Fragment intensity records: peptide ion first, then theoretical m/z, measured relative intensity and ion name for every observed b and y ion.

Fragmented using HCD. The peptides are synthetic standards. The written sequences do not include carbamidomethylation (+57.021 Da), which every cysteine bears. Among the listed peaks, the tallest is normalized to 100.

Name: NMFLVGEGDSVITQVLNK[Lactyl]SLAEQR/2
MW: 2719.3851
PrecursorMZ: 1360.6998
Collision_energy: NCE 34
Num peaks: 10
175.119 39 y1
246.091 38 b2
303.178 22 y2
393.159 100 b3
506.243 30 b4
703.373 45 y6
1017.532 30 y8
1130.616 47 y9
1229.685 26 y10
1571.875 37 y13

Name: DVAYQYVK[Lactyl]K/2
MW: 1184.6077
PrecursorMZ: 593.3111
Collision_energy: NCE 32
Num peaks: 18
147.113 17 y1
215.103 100 b2
286.140 43 b3
347.229 52 y2
369.213 3 y5++
446.297 26 y3
449.203 3 b4
450.745 4 y6++
486.263 1 y7++
535.798 1 y8++
577.262 1 b5
609.361 43 y4
737.419 31 y5
740.325 1 b6
839.393 1 b7
900.483 35 y6
971.520 49 y7
1039.510 1 b8

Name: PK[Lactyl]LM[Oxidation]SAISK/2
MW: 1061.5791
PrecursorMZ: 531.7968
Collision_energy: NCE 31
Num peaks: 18
147.113 100 y1
234.145 86 y2
279.651 2 b4++
298.176 49 b2
347.229 57 y3
358.686 3 b6++
411.260 24 b3
418.266 4 y4
483.270 7 y8++
505.298 7 y5
558.296 14 b4
645.328 10 b5
652.333 13 y6
716.365 26 b6
765.417 35 y7
829.449 9 b7
916.481 3 b8
965.534 15 y8

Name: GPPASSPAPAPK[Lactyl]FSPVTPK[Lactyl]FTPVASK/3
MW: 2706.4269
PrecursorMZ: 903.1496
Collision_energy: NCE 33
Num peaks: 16
147.113 30 y1
155.081 26 b2
234.145 19 y2
323.171 6 b4
497.235 6 b6
501.303 57 y5
523.798 9 y9++
594.288 27 b7
602.351 11 y6
665.325 46 b8
749.419 7 y7
1046.588 27 y9
1130.584 23 b12
1147.636 14 y10
1149.623 100 y21++
1343.757 10 y12